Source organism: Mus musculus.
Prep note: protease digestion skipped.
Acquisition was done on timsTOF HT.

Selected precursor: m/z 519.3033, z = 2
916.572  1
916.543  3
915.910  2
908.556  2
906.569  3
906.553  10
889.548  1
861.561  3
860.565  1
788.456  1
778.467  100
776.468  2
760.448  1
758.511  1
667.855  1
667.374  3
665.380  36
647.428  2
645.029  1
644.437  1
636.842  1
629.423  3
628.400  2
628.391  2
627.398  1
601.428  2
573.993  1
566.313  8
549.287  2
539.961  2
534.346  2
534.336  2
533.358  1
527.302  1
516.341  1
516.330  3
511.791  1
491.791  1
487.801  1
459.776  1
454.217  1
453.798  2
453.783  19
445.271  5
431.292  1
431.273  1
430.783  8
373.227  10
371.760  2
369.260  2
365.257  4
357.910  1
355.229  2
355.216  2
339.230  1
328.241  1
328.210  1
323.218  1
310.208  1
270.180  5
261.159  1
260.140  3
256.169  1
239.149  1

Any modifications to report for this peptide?
No, there is none to report.

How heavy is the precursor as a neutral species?
A neutral mass of 1036.592 Da follows from (m/z − 1.00728) × 2.

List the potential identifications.
MKLVRFLM [almost certain]

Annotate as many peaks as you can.
260.14  b2
261.16  internal FL
355.22  b3-18
369.26  internal LVR
373.23  b3
445.27  y7-17^2
453.78  y7^2
516.33  internal LVRF
549.29  y4-17
566.31  y4
628.40  b5
665.38  y5
778.47  y6
906.55  y7

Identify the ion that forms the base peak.
m/z 778.467 is due to y6, that is, the last 6 residues (LVRFLM), charge 1+.

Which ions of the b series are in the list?
b2, b3 and b5.